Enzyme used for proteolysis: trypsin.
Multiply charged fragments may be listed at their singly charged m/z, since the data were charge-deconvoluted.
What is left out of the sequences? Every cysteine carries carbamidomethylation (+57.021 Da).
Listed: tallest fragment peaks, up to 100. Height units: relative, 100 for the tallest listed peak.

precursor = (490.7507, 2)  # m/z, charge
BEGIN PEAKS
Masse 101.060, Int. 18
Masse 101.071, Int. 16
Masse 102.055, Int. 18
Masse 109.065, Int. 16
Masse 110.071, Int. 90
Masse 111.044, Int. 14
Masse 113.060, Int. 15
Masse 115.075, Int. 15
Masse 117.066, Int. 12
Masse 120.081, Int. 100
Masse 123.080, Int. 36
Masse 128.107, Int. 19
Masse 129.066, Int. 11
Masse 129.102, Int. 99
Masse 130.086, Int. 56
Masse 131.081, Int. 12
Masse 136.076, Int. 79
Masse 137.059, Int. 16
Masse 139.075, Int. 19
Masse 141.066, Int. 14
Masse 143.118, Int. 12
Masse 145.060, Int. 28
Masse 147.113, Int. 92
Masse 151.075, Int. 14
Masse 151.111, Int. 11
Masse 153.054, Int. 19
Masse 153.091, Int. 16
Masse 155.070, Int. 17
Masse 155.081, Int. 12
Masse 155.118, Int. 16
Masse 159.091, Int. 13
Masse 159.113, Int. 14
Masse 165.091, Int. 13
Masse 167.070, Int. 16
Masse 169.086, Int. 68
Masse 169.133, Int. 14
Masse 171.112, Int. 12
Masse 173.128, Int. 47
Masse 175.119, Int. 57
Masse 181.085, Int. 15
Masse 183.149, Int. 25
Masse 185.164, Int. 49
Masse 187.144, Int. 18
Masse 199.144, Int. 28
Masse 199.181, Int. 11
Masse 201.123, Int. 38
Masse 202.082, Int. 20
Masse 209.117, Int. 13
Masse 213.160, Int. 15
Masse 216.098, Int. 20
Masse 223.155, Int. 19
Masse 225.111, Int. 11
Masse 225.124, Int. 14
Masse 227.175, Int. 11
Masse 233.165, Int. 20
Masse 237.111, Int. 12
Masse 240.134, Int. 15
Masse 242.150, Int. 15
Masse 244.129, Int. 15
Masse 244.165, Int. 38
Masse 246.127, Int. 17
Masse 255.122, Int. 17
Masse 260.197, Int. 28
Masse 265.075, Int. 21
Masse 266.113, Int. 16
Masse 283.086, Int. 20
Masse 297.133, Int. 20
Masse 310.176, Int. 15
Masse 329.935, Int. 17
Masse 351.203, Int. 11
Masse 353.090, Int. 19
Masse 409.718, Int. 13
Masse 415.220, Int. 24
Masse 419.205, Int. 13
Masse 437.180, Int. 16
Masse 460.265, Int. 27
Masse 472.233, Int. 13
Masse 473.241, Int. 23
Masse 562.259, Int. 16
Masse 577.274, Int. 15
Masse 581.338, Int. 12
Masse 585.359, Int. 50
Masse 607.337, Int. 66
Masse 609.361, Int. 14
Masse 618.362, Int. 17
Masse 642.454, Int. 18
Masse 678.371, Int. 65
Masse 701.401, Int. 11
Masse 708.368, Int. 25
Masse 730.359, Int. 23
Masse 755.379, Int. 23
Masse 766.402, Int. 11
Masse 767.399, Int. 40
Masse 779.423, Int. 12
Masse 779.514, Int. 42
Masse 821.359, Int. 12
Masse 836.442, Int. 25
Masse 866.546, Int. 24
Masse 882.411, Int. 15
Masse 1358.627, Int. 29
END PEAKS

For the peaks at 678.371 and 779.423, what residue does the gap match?
Observed 101.052, residue mass 101.048, matched to threonine (T).

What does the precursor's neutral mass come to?
979.487 Da, from (m/z − 1.00728) × 2.

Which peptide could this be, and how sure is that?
{"SGGTAFWVR": "99%"}

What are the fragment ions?
117.07 is a2+, 120.08 is immonium F, 145.06 is b2+, 159.09 is immonium W, 175.12 is y1+, 202.08 is b3+, 409.72 is y7-H2O++, 460.27 is y3+, 607.34 is y4+, 678.37 is y5+, 779.42 is y6+, 836.44 is y7+

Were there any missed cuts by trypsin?
No.